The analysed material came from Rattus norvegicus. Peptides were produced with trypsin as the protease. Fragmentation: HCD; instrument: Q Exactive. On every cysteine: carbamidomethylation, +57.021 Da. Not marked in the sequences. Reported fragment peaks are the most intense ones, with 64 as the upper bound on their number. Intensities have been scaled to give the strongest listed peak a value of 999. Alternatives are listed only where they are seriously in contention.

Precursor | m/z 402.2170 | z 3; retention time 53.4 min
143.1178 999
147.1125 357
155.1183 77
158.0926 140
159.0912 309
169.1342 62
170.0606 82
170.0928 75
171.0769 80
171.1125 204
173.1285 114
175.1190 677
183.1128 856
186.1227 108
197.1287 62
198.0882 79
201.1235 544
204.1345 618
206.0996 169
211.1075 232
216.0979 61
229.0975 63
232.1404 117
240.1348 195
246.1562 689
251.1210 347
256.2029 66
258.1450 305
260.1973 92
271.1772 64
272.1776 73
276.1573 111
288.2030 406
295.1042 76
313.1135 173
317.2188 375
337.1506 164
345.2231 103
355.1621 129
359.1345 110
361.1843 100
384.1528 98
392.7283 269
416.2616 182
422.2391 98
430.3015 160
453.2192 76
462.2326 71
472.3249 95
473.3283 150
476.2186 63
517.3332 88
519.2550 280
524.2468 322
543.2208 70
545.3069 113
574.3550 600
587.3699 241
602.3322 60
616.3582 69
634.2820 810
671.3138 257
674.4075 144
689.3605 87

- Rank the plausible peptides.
  - KAM(ox)EIAEALGR: 0.99

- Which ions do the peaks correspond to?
  m/z 158.09: y1-NH3
m/z 175.12: y1
m/z 183.11: b2-NH3
m/z 232.14: y2
m/z 345.22: y3
m/z 416.26: y4
m/z 476.22: b4
m/z 545.31: y5

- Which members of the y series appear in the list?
  y1, y2, y3, y4 and y5.

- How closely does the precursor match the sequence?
  The error is +0.8 ppm, given a calculated m/z of 402.2167.

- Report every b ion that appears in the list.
  b4.

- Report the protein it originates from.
  UDP-glucuronosyltransferase 1A7 (Ugt1a7, Q64633), residues 316 to 326 (other genes whose proteins hold it: 11).